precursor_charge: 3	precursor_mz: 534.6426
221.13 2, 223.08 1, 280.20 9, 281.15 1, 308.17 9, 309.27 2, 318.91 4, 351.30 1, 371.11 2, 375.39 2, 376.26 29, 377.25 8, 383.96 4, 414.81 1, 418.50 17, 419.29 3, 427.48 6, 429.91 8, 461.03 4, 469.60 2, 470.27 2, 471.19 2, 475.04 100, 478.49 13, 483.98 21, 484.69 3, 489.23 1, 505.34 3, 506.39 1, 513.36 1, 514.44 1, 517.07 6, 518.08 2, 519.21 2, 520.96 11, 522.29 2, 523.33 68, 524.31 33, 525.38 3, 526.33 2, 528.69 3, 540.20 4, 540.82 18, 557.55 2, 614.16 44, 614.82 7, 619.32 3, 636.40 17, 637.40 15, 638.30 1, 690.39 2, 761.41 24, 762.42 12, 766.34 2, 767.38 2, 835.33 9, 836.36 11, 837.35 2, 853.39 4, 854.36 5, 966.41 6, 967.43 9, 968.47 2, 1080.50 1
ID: [TMT6plex]-GTC[Carbamidomethyl]AFSILFK[TMT6plex]
How sure: very high, 99%
PTMs: a TMT 6/10/11-plex tag on the N-terminus, carbamidomethylation on C3 and a TMT 6/10/11-plex tag on K10
Calculated monoisotopic mass: 1600.9053 Da
Error: +0.4 ppm
Share of listed intensity explained: 57%
Cleavages seen: 6 of 9
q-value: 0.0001
Source protein: GTPase-activating protein and VPS9 domain-containing protein 1 (GAPVD1, Q14C86)
Protein's organism: Homo sapiens
Peak labels: y3^2 = 318.91, y1 = 376.26, y1 isotope = 377.25, y5^2 or b6-18^2 = 418.50, b7-18^2 = 475.04, b7^2 or y6-17^2 = 483.98, y2-18 = 505.34, y2 = 523.33, parent-18^3 = 528.69, b8^2 = 540.20, b9^2 = 614.16, b4 = 619.32, y3 = 636.40, b5 = 766.34, b6-18 = 835.33, b6 = 853.39, b7 = 966.41

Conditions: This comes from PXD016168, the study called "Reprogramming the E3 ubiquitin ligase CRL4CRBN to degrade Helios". The sample material stems from Homo sapiens. Sample details: run type: fraction series; strain: Jurkat; material: cells; health: T-cell acute lymphoblastic leukemia cell line; time: 4 hours; tmt channels: vehicle (DMSO) x3, ALV1 1 µM, ALV2 1 µM; fraction: 6. Protein digestion was performed with trypsin. MS instrument: Orbitrap Fusion Lumos | fragmentation: CID. Expect fragment mass errors of up to 0.5 m/z.